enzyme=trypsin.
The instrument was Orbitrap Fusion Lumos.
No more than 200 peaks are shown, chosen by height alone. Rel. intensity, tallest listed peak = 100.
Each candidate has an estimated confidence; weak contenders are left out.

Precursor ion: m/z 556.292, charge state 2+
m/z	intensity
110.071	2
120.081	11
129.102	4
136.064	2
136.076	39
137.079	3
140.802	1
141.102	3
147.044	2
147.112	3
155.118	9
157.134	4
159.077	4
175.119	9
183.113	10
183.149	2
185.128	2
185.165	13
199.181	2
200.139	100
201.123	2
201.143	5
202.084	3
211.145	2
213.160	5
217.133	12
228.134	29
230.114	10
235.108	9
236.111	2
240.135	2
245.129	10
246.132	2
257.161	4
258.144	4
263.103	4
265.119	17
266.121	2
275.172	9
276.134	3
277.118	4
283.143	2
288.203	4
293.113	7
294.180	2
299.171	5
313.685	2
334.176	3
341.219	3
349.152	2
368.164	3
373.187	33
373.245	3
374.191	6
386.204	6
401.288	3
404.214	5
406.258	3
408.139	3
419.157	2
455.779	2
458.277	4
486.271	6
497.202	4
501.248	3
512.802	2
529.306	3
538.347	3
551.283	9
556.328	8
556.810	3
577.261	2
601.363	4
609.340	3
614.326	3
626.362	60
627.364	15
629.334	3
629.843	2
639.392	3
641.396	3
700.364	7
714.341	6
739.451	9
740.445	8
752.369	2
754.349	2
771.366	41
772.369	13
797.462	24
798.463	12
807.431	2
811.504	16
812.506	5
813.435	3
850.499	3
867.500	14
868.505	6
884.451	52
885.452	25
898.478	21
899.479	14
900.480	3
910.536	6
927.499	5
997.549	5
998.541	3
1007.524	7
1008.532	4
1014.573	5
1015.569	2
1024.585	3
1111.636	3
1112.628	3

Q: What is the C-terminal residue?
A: K, that is, lysine.

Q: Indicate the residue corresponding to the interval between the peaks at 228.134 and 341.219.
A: The gap is 113.085, which matches leucine or isoleucine (L/I), residue mass 113.084.

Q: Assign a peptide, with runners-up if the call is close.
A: NIIGYFEQK (0.99)

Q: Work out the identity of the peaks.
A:
120.081  imm(F)
129.102  y1-H2O
136.076  imm(Y)
137.079  imm(Y) iso1
147.112  y1
200.139  a2
201.143  a2 iso1
228.134  b2
257.161  y2-H2O
258.144  y2-NH3
275.172  y2
277.118  internal FE
334.176  internal IGY
341.219  b3
386.204  y3-H2O
404.214  y3
497.202  internal GYFE
551.283  y4
714.341  y5
754.349  y6-NH3
771.366  y6
772.369  y6 iso1
884.451  y7
885.452  y7 iso1
Likely co-fragmented peptide: YEDFSNLGTTHLLR [z=3] - y1 175.119, y2 288.203, b2 293.113, y3 401.288, b3 408.139, y4 538.347, y5 639.392, y6 740.445, y7 797.462, y9 1024.585